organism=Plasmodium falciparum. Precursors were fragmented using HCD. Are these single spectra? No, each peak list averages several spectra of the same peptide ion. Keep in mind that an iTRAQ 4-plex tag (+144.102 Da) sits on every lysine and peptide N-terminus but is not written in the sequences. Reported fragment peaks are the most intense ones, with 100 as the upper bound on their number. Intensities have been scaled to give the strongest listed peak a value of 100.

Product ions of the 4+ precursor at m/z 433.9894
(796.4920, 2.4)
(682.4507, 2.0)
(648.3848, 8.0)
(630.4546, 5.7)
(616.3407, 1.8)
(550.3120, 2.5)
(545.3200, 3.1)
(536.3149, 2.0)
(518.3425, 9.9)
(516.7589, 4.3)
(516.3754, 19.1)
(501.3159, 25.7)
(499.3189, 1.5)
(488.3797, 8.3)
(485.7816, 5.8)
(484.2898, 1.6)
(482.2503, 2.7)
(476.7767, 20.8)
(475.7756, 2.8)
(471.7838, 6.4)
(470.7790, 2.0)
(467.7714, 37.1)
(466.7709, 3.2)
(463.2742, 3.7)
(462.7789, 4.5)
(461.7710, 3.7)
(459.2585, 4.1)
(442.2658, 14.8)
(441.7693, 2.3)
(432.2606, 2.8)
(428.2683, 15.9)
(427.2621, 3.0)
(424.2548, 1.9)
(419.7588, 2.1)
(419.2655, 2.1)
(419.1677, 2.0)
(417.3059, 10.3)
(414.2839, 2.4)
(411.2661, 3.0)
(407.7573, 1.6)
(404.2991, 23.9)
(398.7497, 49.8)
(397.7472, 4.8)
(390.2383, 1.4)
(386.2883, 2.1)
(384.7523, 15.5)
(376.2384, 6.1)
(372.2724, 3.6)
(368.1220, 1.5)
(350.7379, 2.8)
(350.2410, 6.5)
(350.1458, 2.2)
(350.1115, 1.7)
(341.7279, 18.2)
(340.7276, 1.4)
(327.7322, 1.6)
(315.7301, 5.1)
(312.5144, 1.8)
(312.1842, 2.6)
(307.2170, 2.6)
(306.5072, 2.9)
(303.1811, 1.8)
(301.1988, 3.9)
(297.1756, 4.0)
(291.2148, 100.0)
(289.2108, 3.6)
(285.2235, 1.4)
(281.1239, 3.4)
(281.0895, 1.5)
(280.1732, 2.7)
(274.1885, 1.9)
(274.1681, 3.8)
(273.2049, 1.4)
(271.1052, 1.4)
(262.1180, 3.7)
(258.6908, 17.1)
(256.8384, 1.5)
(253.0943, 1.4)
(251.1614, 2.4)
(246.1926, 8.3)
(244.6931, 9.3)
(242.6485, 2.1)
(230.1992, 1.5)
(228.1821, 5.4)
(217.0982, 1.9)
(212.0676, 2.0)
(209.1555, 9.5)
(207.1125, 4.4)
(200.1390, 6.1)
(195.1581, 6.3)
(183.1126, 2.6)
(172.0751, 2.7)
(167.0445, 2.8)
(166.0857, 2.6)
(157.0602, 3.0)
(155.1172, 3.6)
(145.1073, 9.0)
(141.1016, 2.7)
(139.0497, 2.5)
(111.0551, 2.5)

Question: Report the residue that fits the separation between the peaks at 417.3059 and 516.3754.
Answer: The spacing comes out at 99.0695. That corresponds to valine (V), residue mass 99.0684.

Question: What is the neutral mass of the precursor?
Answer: It is 1731.928 Da, since (m/z − 1.00728) × 4 gives that value.

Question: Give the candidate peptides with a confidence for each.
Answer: KVPS[+79.9663]NSSFNIK (85%); KVPSNS[+79.9663]SFNIK (15%)

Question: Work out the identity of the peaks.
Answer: 145.1073 [tag ion] | 209.1555 [b1^2] | 251.1614 [y3-NH3^2] | 258.6908 [b2^2] | 262.1180 [FN internal] | 273.2049 [y1-H2O] | 274.1885 [y1-NH3] | 291.2148 [y1] | 307.2170 [b3^2] | 341.7279 [b4-H3PO4^2] | 386.2883 [y2-H2O] | 398.7497 [b5-H3PO4^2] | 404.2991 [y2] | 417.3059 [b1] | 442.2658 [b6-H3PO4^2] | 482.2503 [b6-H2O^2] | 485.7816 [b7-H3PO4^2] | 488.3797 [a2] | 501.3159 [y3-NH3] | 516.3754 [b2] | 518.3425 [y3] | 616.3407 [b9-H3PO4^2] | 648.3848 [y4-NH3] | 682.4507 [b4-H3PO4] | 796.4920 [b5-H3PO4]

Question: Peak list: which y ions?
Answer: y1, y2 and y3.

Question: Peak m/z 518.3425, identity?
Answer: The identity of the m/z 518.3425 peak is y3: the last 3 residues (NIK), charge 1+.